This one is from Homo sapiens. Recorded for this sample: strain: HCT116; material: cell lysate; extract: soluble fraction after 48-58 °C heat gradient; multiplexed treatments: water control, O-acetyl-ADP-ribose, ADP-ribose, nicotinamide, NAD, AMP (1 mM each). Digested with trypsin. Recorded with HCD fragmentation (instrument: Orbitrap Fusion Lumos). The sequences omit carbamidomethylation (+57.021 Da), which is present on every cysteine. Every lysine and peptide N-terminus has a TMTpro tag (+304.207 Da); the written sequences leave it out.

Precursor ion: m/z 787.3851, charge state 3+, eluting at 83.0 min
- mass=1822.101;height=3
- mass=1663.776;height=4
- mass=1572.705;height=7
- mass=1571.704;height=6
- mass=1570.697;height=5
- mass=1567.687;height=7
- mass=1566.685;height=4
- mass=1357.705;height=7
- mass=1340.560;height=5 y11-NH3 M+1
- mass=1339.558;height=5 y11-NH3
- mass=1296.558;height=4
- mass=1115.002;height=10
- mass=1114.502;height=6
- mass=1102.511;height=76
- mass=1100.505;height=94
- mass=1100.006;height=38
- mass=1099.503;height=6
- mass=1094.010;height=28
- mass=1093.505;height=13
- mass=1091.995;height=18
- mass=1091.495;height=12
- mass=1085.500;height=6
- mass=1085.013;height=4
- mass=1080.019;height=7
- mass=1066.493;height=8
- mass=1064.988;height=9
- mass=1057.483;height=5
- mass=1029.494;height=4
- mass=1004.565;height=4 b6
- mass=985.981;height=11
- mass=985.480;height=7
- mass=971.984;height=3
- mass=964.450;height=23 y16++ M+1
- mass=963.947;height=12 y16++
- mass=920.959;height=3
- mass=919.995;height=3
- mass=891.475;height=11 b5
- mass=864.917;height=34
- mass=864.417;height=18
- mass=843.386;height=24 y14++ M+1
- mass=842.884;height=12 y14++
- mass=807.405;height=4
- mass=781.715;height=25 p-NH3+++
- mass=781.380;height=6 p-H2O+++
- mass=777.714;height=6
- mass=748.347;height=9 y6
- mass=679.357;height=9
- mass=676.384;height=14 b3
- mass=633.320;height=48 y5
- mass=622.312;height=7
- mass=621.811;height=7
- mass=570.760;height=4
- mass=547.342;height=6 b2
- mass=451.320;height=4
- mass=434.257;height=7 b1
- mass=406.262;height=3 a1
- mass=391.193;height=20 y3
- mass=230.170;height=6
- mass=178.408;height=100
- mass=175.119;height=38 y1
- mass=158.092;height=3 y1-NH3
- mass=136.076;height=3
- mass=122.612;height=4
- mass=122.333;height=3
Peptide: ELESQISELQEDLESER with a sodium ion in place of a proton (+21.982 Da) (unlocalised)
Certainty: good
Source protein: Myosin-9 (MYH9, P35579)
Location: 1108-1124
Species: Homo sapiens
Measured neutral mass: 2359.133 Da